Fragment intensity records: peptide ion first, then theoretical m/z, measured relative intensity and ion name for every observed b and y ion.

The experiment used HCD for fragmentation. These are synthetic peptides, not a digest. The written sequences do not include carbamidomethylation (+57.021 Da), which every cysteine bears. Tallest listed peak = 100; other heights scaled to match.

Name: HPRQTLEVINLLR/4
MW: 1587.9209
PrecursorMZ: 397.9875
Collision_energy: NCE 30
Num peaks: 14
175.119 32 y1
201.147 1 y3++
288.203 29 y2
310.667 10 b5++
367.209 18 b6++
401.287 21 y3
431.730 100 b7++
481.264 40 b8++
515.330 63 y4
620.326 2 b5
628.414 2 y5
733.410 5 b6
862.453 41 b7
961.521 7 b8

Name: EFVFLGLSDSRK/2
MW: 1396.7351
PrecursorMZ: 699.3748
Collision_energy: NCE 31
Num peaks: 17
147.113 6 y1
277.118 52 b2
376.187 38 b3
390.246 17 y3
438.251 4 y8++
511.785 20 y9++
523.255 16 b4
561.319 23 y10++
592.305 25 y5
634.854 5 y11++
693.361 10 b6
705.389 17 y6
762.410 100 y7
806.445 4 b7
875.495 38 y8
1022.563 42 y9
1121.631 11 y10

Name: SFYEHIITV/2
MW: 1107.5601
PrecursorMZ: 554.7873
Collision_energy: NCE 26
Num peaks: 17
110.071 2 Imm-H
118.086 28 y1
219.134 100 y2
235.108 31 b2
389.182 3 b6++
398.171 3 b3
437.737 3 y7++
445.724 3 b7++
496.248 9 b8++
582.361 5 y5
664.273 22 b5
711.404 7 y6
777.357 75 b6
874.467 39 y7
890.441 78 b7
991.488 24 b8
1021.535 3 y8

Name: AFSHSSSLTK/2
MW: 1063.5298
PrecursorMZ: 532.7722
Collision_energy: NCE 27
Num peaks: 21
147.113 18 y1
219.113 21 b2
248.160 17 y2
306.145 6 b3
361.245 1 y3
380.203 36 y7++
423.719 100 y8++
443.204 9 b4
448.277 2 y4
459.719 3 b9++
497.254 38 y9++
530.236 7 b5
535.309 10 y5
617.268 3 b6
622.341 42 y6
704.300 5 b7
759.400 22 y7
817.384 9 b8
846.432 56 y8
918.432 9 b9
993.500 2 y9

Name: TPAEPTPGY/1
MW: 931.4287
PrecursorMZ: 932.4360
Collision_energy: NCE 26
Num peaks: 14
199.108 7 b2
239.103 1 y2
270.145 6 b3
336.155 100 y3
399.187 46 b4
437.203 7 y4
496.240 10 b5
534.256 89 y5
597.288 90 b6
663.298 9 y6
694.341 2 b7
734.336 4 y7
751.362 7 b8
831.388 9 y8

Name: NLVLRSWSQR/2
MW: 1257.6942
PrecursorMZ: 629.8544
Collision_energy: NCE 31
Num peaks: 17
175.119 99 y1
228.134 100 b2
327.203 76 b3
390.210 19 y3
410.215 6 y6++
466.757 13 y7++
516.291 14 y8++
572.833 6 y9++
576.289 25 y4
596.388 28 b5
663.321 76 y5
683.420 5 b6
819.422 4 y6
869.499 19 b7
932.506 4 y7
956.531 18 b8
1084.590 62 b9

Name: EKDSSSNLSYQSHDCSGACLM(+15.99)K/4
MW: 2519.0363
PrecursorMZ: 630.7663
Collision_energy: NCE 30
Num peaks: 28
147.113 10 y1
294.148 8 y2
374.659 4 b7++
407.232 5 y3
431.201 5 b8++
524.880 5 y13+++
547.236 3 b5
567.263 8 y4
580.237 3 b15+++
597.739 10 y10++
609.248 7 b16+++
634.268 4 b6
638.300 5 y5
641.255 21 y11++
695.321 3 y6
705.278 21 b19+++
705.284 21 y12++
732.323 4 b13++
748.311 46 b7
782.354 6 y7
786.816 65 y13++
830.332 100 y14++
861.395 9 b8
886.874 17 y15++
942.384 6 y8
1057.411 6 y9
1057.413 6 b19++
1281.502 3 y11

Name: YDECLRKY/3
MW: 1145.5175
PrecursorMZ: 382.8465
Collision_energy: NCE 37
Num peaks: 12
182.081 29 y1
233.642 3 y3++
279.098 4 b2
290.184 5 y4++
310.176 20 y2
370.200 26 y5++
434.721 8 y6++
466.277 42 y3
492.234 7 y7++
579.361 64 y4
739.392 100 y5
868.435 6 y6